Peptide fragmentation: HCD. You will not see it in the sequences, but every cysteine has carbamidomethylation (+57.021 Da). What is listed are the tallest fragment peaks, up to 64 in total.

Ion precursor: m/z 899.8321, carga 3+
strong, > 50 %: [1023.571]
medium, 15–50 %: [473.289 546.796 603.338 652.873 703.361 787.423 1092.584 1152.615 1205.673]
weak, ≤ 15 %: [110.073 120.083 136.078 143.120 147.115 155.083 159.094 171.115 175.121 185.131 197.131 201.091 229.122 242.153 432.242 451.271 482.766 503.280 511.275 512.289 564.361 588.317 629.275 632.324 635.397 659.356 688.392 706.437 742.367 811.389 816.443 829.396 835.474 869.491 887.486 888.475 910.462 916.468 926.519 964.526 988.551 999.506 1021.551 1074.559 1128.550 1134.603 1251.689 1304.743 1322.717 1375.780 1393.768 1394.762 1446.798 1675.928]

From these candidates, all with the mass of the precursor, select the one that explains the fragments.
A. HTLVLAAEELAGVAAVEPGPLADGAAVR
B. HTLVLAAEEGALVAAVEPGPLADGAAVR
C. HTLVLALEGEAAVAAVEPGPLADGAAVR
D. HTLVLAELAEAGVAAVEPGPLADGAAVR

Option B. Matching the b and y ions to the spectrum gives 26 for A, 30 for B, 23 for C and 22 for D.

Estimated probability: 99%
Matched peaks:
1023.571: y11
1092.584: b11
1152.615: y12
473.289: y5
603.338: b12(2+)
1205.673: b12
546.796: b11(2+)
652.873: b13(2+)
512.289: y11(2+)
1251.689: y13
688.392: b14(2+)
503.280: y11-18(2+)
926.519: y10
175.121: y1
511.275: b10(2+)
869.491: y9
1322.717: y14
659.356: y7
588.317: y6
1394.762: y15 iso1
1021.551: b10
1393.768: y15
1304.743: b13
706.437: b7
635.397: b6
171.115: int. VA
835.474: b8
1134.603: y12-18
242.153: int. GAL
564.361: b5
1375.780: b14
110.073: Imm-H
964.526: b9
1446.798: b15
201.091: int. AE
482.766: b9(2+)
451.271: b4
155.083: int. PG
1074.559: b11-18
229.122: int. VE
143.120: int. VA-28
185.131: int. LA